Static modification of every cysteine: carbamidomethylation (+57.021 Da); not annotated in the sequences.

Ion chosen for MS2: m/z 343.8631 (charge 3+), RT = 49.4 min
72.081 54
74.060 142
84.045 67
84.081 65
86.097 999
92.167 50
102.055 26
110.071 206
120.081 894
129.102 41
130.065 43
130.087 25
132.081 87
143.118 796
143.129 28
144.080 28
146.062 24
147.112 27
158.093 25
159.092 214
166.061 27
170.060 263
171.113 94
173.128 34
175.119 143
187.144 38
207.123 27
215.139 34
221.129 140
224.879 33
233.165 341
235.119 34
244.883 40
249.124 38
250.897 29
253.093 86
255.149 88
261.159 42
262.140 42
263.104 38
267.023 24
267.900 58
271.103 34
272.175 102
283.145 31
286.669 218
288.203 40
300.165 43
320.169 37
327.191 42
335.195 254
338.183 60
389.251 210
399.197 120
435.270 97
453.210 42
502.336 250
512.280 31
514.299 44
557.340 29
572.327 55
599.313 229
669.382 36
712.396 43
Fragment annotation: 147.112 (y1 +K); 74.060 (y1^2); 262.140 (y2 +D); 399.197 (y3 +H); 512.280 (y4 +I); 599.313 (y5 +S); 300.165 (y5^2); 712.396 (y6 +I); 171.113 (b2 +GL); 129.102 (y1-18); 130.087 (y1-17); 143.118 (a2); 338.183 (parent-17^3); 233.165 (int(LF-28)); 253.093 (int(HD)); 261.159 (int(LF)); 453.210 (int(SIHD)); 84.081 (K-17 immonium); 86.097 (L/I immonium); 110.071 (H immonium); 120.081 (F immonium)
Best candidate: GLFISIHDK
Estimated confidence: 99%
Modifications: none | Molecular formula: C48H76N12O13 | Calculated mass: 1028.5655 Da | Matched intensity: 58% | Protein: NADP-dependent malic enzyme (Me1, P06801) | Residues whose order the peaks leave open: G1-L2

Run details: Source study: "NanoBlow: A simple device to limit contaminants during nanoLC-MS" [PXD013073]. Sample source (organism): Mus musculus. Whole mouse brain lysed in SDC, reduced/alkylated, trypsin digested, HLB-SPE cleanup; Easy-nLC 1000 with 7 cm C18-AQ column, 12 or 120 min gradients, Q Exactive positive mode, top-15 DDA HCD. Sample details: material: brain tryptic digest; dose: 100 ng peptide injected. enzyme=trypsin. Acquisition details: instrument Q Exactive, fragmentation HCD.